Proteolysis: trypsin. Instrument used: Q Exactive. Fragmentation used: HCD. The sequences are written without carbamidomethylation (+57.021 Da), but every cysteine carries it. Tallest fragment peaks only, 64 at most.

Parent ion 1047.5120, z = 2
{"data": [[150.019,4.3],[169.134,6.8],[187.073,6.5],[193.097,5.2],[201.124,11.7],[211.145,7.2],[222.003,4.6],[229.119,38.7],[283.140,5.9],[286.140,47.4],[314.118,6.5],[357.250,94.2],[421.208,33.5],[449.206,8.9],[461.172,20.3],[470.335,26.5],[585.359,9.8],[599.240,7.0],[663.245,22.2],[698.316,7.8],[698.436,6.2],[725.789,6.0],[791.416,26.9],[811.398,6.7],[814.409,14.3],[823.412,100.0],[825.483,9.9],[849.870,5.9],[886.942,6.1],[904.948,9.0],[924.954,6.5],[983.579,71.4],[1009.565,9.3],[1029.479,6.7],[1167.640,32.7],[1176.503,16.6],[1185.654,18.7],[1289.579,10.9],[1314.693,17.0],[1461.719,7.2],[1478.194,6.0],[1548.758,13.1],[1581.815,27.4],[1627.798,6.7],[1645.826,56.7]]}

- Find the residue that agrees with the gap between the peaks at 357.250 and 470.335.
  The difference is 113.085, which corresponds to leucine or isoleucine (L/I), residue mass 113.084.

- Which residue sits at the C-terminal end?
  Residue: lysine (K).

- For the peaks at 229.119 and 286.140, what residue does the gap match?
  The observed gap, 57.021, agrees with the residue mass of glycine (G), 57.021.

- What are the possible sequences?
  1. VEGYPSM(+15.99)EW(+15.99)PTSLDIPLK (confidence 90%)

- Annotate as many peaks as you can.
  187.073: int(EG); 201.124: a2; 211.145: int(IP); 229.119: b2; 286.140: b3; 357.250: y3; 421.208: a4; 449.206: b4; 461.172: int(PSM(+15.99)E); 470.335: y4; 585.359: y5; 663.245: int(PSM(+15.99)EW(+15.99)); 698.436: y6; 791.416: y14-64(2+); 814.409: y14-18(2+); 823.412: y14(2+); 904.948: y15(2+); 924.954: y16-17(2+); 983.579: y9; 1167.640: y10-18; 1185.654: y10; 1314.693: y11; 1461.719: y12; 1548.758: y13; 1581.815: y14-64; 1627.798: y14-18; 1645.826: y14

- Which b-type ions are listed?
  b2, b3 and b4.

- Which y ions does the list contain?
  y3, y4, y5, y6, y9, y10, y11, y12, y13, y14 and y15.